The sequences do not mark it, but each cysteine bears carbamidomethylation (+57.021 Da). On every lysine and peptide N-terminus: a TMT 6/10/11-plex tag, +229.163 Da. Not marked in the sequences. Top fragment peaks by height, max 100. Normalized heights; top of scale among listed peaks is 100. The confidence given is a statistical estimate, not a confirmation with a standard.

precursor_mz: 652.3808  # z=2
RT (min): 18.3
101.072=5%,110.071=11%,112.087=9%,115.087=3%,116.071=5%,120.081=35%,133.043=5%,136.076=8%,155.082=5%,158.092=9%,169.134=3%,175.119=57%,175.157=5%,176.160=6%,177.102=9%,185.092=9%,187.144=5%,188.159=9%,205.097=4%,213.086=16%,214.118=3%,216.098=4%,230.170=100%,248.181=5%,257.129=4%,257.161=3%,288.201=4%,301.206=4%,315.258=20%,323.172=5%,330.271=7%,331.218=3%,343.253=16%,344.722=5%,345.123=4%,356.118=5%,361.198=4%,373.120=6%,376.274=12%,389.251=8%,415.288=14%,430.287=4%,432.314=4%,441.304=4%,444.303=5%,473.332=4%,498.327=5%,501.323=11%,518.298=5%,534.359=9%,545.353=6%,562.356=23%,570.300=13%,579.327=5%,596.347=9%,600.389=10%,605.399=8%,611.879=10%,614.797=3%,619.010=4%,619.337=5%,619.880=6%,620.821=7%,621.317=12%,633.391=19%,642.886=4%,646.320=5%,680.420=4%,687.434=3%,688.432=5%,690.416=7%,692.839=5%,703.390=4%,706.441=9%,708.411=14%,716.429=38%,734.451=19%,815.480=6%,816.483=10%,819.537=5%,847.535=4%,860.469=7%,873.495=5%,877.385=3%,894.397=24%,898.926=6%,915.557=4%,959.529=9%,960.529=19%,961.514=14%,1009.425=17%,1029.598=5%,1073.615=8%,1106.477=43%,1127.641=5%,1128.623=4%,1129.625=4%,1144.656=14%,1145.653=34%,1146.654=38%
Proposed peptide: ITTYPPGAVR
Confidence: 98%
PTMs: only the fixed ones | Molecular formula: C57[13C]4H99N14[15N]O16 | Bonds covered: 6 of 9 | Protein: E3 ubiquitin-protein ligase MYCBP2 (MYCBP2, A0A8V0X3S6) | Residues: 920-929 | Species: Gallus gallus
Peaks accounted for: 230.170 (whole tag); 175.119 (y1); 315.258 (a1); 343.253 (b1); 708.411 (b4); 961.514 (y9); 596.347 (y6); 112.087 (immonium R-NH3); 158.092 (y1-NH3); 959.529 (b7); 136.076 (immonium Y); 860.469 (y8); 690.416 (b4-H2O); 545.353 (b3); 579.327 (y6-NH3); 444.303 (b2); 1129.625 (b9); 680.420 (a4); 257.161 (y2-NH3)

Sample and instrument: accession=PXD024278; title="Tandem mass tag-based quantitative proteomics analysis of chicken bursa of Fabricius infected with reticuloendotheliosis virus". Derived from Gallus gallus. The enzyme used for digestion was trypsin. Instrument: Q Exactive Plus; fragmentation: HCD.